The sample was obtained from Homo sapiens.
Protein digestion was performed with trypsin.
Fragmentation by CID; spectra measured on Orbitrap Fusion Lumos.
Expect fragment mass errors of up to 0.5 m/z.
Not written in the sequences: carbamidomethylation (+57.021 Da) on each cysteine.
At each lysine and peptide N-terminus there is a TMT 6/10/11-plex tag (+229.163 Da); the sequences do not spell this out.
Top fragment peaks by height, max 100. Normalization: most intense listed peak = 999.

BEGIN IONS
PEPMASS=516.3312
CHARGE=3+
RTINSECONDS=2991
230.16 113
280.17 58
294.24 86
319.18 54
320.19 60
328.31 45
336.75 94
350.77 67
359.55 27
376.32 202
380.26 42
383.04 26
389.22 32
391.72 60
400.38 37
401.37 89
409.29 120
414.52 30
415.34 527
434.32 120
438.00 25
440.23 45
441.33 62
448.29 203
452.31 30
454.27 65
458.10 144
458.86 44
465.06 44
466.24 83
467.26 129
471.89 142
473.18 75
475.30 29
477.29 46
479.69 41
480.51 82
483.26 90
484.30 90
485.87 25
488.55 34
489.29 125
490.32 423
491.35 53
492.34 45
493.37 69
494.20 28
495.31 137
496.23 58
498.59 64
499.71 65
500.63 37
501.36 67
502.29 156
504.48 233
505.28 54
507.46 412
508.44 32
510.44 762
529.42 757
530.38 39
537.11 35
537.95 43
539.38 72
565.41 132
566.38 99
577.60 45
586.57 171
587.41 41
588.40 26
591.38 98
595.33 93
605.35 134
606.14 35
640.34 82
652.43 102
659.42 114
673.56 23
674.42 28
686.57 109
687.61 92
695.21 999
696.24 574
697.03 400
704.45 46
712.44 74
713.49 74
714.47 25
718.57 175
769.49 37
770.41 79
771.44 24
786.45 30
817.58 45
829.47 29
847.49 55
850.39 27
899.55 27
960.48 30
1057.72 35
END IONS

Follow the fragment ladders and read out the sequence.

With m/z 516.3312 and charge 3+, the precursor has a neutral mass of 1545.972 Da.

Series: y; read from: C-terminus; start: water plus a proton (19.018):
y1 376.32: +357.30 = K(+229.16)
y2 490.32: +114.00 = N
y3 605.35: +115.03 = D
y4 718.57: +113.22 = L/I
y5 847.49: +128.92 = E
y6 960.48: +112.99 = L/I
Final y -> MH+: 586.50 = K(+229.16) with the terminal +229.16

Match: KIEIDNK, calculated mass 1545.970 Da. The ladders do not distinguish L from I.

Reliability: very high
Annotation:
294.24,b1(2+)
376.32,y1
415.34,b3(2+)
471.89,b4(2+) or y6-18(2+)
490.32,y2
491.35,y2 iso1
510.44,precursor-18(3+)
529.42,b5(2+)
586.57,b6(2+)
605.35,y3
718.57,y4
847.49,y5
960.48,y6
1057.72,b5